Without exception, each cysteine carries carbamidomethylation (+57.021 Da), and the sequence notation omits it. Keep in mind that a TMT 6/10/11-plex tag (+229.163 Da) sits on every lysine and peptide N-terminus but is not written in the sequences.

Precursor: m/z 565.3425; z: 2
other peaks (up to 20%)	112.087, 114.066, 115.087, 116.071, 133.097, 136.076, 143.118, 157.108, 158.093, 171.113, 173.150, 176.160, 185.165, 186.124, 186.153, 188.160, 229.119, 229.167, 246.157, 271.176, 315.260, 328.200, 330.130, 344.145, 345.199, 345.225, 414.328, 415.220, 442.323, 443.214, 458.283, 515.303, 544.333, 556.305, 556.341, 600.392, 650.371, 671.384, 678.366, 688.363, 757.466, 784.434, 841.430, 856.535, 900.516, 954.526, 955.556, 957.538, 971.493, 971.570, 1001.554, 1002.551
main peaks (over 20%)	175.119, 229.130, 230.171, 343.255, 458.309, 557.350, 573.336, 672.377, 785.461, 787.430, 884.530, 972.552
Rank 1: LVDDLVAR
Assignment confidence: very high
Modifications: only the fixed ones | Molecular formula: C47[13C]4H89N12[15N]O15 | Error: -0.1 ppm | Matched intensity: 74% | Bond coverage: 7 of 7 | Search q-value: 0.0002 | Taxon: Synechococcus elongatus | Order not shown by the fragments: none
Peak annotations:
imm R-NH3	112.087
int VA-CO	143.118
y1-H2O+	157.108
y1-NH3+	158.093
int VA	171.113
y1+	175.119
int DL	229.119
y2-NH3+	229.130
cleaved tag	230.171
y2+	246.157
a1+	315.260
y3-NH3+	328.200
int VDD	330.130
b1+	343.255
int DDL	344.145
y3+	345.225
a2+	414.328
b2+	442.323
int VDDL	443.214
y4+	458.309
y5-NH3+	556.305
precursor-H2O++	556.341
b3+	557.350
y5+	573.336
b4+	672.377
y6+	688.363
a5+	757.466
b5+	785.461
y7+	787.430
a6+	856.535
b6+	884.530
Another precursor seems to contribute: DIGYYLR [z=2] - b2+ 458.283, b3+ 515.303, b4+ 678.366, y6+ 784.434, b5+ 841.430, b6+ 954.526

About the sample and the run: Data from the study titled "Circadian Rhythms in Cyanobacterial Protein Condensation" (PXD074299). This one is from Synechococcus elongatus PCC 7942 = FACHB-805. Digested with trypsin. Acquired on Orbitrap Fusion Lumos with HCD.